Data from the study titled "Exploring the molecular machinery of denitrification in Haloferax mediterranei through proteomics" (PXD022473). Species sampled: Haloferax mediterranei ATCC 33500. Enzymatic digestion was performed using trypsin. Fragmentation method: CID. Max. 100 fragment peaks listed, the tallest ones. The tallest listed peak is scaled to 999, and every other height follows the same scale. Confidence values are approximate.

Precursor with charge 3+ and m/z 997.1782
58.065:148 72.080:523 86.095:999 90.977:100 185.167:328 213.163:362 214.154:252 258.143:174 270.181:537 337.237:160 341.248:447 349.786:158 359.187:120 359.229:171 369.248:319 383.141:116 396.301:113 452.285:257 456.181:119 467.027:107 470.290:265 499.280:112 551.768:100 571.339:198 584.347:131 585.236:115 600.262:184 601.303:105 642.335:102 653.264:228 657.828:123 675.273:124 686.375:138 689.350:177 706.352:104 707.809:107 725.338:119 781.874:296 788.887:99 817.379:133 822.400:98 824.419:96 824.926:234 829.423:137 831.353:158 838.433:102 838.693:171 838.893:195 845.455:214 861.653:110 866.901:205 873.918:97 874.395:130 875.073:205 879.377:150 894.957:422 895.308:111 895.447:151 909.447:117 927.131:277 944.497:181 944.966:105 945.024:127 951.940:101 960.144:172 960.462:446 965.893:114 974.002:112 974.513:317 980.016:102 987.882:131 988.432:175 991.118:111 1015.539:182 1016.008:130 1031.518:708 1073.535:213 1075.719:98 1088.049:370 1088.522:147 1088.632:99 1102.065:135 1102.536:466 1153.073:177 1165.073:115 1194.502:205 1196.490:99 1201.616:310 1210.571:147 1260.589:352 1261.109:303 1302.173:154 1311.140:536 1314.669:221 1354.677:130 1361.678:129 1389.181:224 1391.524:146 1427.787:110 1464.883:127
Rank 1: IVGVTTDELDPITADIIVAADGVNSELAR with a sodium ion in place of a proton (+21.982 Da) (unlocalised)
Assignment confidence: probable
Organism: Haloferax mediterranei
Measured neutral mass: 2988.513 Da
Annotated peaks:
V immonium: 72.080
L/I immonium: 86.095
a2: 185.167
b2: 213.163
GVT internal: 258.143
b3: 270.181
GVTT internal: 359.187
b4: 369.248
b5-H2O: 452.285
b5: 470.290
y11²⁺: 551.768
b6: 571.339
y12²⁺: 601.303
b7: 686.375
y6: 689.350
y8: 845.455
y9: 960.462
y19²⁺: 974.002
y10: 1031.518
y21²⁺: 1088.049
y11: 1102.536
y12: 1201.616
y24²⁺: 1260.589
y25²⁺: 1311.140
y13: 1314.669
b13: 1354.677
y27²⁺: 1389.181
y14: 1427.787